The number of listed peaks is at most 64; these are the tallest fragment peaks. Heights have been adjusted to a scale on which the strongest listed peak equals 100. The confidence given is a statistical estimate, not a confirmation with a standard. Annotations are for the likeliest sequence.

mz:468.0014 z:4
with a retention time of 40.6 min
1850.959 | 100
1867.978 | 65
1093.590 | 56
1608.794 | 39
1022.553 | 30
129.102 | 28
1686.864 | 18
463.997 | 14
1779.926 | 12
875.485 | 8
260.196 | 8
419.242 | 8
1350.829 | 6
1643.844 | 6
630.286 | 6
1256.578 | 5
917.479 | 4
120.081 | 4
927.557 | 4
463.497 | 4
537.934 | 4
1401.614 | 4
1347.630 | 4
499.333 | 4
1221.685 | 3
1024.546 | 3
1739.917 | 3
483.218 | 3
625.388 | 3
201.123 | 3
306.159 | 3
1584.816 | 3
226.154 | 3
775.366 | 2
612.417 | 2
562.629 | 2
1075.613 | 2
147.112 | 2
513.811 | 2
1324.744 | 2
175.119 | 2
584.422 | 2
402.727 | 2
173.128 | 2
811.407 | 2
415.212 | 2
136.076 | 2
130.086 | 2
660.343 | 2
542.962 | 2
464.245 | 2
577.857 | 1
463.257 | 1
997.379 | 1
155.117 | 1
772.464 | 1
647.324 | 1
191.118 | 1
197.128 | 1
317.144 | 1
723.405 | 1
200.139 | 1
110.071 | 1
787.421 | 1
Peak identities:
* 402.727 = y7²⁺
* 875.485 = y8 +A
* 1022.553 = y9 +F
* 1093.590 = y10 +A
* 1221.685 = y11 +K
* 1739.917 = y15
* 1779.926 = b15
* 787.421 = y7-NH3
* 483.218 = b4-H2O
* 630.286 = b5-H2O
* 415.212 = b7-H2O²⁺
* 463.497 = parent-H2O⁴⁺
* 120.081 = F immonium
Call: EEKNFKAFASLRMARA (prob. 90%)
Mods: none
Chemical formula: C82H133N25O23S
Mass error: +2.0 ppm
Bond coverage: 7 of 15
From protein: Large ribosomal subunit protein eL13 (RPL13, Q56JZ1)
Protein positions: 172-187
Species: Bos taurus
Order not fixed by the main ion series: E2-F5, S10-R15

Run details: Sample organism: Bos taurus. Immunopeptidomics of Theileria parva-infected bovine lymphocyte cell lines with defined BoLA genotypes, to identify parasite peptides presented by BoLA-I and BoLA-DR as candidate T-cell antigens. These runs hold BoLA-DR (ILA-21) eluted peptides from individual cell lines, split into pooled odd and even HPLC fractions. These peptides were analyzed without prior protease digestion.